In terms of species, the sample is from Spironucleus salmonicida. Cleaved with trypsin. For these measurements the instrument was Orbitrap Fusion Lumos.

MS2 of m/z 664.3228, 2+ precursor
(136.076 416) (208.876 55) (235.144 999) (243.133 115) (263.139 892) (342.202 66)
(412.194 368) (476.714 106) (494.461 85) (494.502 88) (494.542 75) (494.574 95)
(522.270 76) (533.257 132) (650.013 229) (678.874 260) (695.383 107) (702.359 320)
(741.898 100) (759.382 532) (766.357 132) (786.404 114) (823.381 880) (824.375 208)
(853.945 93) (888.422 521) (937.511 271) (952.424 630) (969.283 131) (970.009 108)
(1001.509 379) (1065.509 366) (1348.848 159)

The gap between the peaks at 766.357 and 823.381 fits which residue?
The separation is 57.024, consistent with glycine (G) at residue mass 57.021.

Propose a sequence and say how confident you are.
YVIEGPM[+15.9949]SM[+15.9949]IR
Probability correct: 0.99
Runners-up: none

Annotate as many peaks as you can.
  522.270 y4+
  766.357 y6+
  823.381 y7+
  412.194 y7++
  952.424 y8+
  476.714 y8++
  1065.509 y9+
  533.257 y9++
  263.139 b2+
  702.359 y6-CH4SO+
  759.382 y7-CH4SO+
  888.422 y8-CH4SO+
  1001.509 y9-CH4SO+
  235.144 a2+
  243.133 internal IE
  342.202 internal VIE
  136.076 imm(Y)

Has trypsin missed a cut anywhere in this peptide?
No.

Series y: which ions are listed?
y4, y6, y7, y8 and y9.

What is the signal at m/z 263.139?
m/z 263.139 represents b2+, namely the first 2 residues (YV), charge 1+.

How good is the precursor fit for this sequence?
The m/z should be 664.3229 in theory, so the error is -0.1 ppm.